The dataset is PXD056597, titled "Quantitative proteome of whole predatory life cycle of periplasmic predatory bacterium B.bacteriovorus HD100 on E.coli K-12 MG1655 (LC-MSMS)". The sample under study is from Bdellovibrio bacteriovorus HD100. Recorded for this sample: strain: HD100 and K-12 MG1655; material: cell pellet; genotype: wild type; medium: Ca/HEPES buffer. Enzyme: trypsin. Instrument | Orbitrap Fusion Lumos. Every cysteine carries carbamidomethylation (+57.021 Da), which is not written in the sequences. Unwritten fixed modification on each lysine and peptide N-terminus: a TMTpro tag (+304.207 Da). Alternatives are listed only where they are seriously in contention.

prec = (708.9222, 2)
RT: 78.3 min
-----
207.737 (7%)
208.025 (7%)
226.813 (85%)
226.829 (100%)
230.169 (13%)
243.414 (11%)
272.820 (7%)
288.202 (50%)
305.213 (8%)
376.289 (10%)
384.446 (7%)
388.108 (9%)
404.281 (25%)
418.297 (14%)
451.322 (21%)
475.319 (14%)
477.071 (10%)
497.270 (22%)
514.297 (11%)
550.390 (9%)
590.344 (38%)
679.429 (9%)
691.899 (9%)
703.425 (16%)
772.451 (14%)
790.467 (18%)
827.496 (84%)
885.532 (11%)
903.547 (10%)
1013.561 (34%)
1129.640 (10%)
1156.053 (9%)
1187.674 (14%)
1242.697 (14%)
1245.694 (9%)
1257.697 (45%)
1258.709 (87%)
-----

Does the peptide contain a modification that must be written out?
No.

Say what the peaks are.
288.202 -> y(2), 514.297 -> y(4), 827.496 -> y(7), 1013.561 -> y(9), 404.281 -> b(1), 475.319 -> b(2), 590.344 -> b(3), 703.425 -> b(4), 790.467 -> b(5), 903.547 -> b(6), 1129.640 -> b(8), 497.270 -> y(4)-NH3, 772.451 -> b(5)-H2O, 885.532 -> b(6)-H2O, 376.289 -> a(1), 305.213 -> tag ion

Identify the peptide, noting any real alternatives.
VADISLPELR, 99%

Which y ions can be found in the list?
y2, y4, y7 and y9.

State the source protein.
Uncharacterized protein (Bd1515, Q6MMV8), residues 82 to 91.

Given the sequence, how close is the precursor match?
Calculation gives m/z 708.9227, hence an error of -0.7 ppm.

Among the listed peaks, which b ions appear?
b1, b2, b3, b4, b5, b6 and b8.